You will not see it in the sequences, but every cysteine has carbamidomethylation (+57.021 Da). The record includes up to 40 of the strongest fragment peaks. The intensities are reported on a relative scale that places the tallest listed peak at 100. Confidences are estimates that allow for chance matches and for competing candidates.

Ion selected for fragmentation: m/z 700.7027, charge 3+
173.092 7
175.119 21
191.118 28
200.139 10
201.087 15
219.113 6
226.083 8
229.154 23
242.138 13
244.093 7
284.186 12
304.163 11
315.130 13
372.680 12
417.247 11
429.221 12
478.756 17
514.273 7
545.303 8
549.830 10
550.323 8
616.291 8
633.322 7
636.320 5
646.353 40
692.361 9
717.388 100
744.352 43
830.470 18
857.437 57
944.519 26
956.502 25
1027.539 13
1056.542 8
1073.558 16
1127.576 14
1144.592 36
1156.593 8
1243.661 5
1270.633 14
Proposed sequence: KAETDAQLVAENIATQLER
Match confidence: near certain
Also possible: none in contention
Modified residues: none
Formula: C88H150N26O33
Monoisotopic mass: 2099.0859 Da
Backbone bonds with an ion: 14 of 18
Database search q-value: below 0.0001
Protein's organism: Myxococcus xanthus
Precursor neutral mass: 2099.086 Da
Peak assignments: 173.092 internal-AT, 175.119 y1, 200.139 b2, 201.087 internal-AE, 226.083 internal-EN-H2O, 244.093 internal-EN, 304.163 y2, 315.130 internal-DAQ, 372.680 b7++, 417.247 y3, 429.221 b8++, 478.756 b9++, 514.273 b10++, 545.303 y4, 616.291 b6, 646.353 y5, 692.361 b13++, 717.388 y6, 744.352 b7, 830.470 y7, 857.437 b8, 944.519 y8, 956.502 b9, 1027.539 b10, 1056.542 y9-NH3, 1073.558 y9, 1127.576 y10-NH3, 1144.592 y10, 1156.593 b11, 1243.661 y11, 1270.633 b12

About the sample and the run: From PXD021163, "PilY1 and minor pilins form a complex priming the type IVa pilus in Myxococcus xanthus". The sample originates from Myxococcus xanthus DK 1622. The study asks how PilY1 and four minor pilins contribute to type IVa pilus extension in Myxococcus xanthus. Label-free proteomics was used on whole-cell extracts of cells grown on CTT agar and on pull-downs of tagged PilY1.3 or PilW3 against tagged GFP controls, to find interaction partners within the pilus machine. Sample details: strain: DK1622 derivative. Digestion: trypsin. Instrument used: Q Exactive.